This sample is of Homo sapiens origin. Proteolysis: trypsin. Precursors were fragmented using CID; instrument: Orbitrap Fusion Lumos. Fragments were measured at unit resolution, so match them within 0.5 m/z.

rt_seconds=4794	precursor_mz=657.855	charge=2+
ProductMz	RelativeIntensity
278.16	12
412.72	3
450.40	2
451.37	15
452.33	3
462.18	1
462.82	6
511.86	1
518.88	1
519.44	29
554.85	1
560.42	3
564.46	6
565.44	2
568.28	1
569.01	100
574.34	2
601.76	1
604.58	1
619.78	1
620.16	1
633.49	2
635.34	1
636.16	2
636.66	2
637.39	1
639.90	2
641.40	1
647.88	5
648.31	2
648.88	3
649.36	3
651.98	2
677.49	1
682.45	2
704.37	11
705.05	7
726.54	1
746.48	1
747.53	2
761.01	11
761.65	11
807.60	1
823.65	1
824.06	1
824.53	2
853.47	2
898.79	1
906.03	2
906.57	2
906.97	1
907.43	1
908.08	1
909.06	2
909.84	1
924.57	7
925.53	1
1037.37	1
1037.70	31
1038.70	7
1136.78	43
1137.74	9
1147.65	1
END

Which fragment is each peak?
* 278.16 = y_2 +VC[Carbamidomethyl]
* 682.45 = b_3 +[TMTpro]-TYL
* 924.57 = b_6 +GNA
* 1037.70 = b_7 +L
* 1136.78 = b_8 +V
* 906.57 = b_6-H2O
* 925.53 = b_6 isotope
* 1038.70 = b_7 isotope
* 1137.74 = b_8 isotope

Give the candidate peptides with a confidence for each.
[TMTpro]-TYLGNALVC[Carbamidomethyl]
Posterior probability: 0.99

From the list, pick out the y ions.
y2.